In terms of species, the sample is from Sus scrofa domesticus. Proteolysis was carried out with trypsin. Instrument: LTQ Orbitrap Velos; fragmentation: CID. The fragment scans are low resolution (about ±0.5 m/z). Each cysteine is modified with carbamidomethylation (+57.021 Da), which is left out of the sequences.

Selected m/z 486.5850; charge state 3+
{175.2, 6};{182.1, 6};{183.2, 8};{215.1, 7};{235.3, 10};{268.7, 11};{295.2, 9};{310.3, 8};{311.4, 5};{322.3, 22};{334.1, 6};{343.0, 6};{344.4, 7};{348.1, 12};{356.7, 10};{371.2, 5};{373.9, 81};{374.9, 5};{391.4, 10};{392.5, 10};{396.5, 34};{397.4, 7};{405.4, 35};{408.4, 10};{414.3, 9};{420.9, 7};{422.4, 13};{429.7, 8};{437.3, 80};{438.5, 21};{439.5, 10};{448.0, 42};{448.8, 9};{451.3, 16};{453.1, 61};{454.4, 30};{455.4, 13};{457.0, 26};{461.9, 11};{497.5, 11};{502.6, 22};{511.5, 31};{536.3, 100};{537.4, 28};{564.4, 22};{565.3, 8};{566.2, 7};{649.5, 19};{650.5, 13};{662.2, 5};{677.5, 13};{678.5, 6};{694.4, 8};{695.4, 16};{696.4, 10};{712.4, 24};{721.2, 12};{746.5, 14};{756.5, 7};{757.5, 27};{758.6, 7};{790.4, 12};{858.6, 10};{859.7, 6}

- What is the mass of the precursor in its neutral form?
  Multiplying (m/z − 1.00728) by 3 gives a neutral mass of 1456.733 Da.

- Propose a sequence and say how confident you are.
  QKYEYPLVFDR
Posterior probability: 0.99
Close rivals: none

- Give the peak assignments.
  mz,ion
175.2,y1
356.7,b5^2+
373.9,y6^2+
396.5,b6-18^2+
405.4,b6^2+
437.3,y3
438.5,y3 M+1
453.1,b7-18^2+
461.9,b7^2+
511.5,b8^2+
536.3,y4
537.4,y4 M+1
649.5,y5
694.4,b5-18
712.4,b5
746.5,y6

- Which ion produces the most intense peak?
  Peak m/z 536.3 -> y4: the last 4 residues (VFDR), charge 1+.

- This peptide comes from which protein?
  WD repeat domain 64 (A0A4X1TGH0), residues 942 to 952 (not unique: other genes encoding it, 11).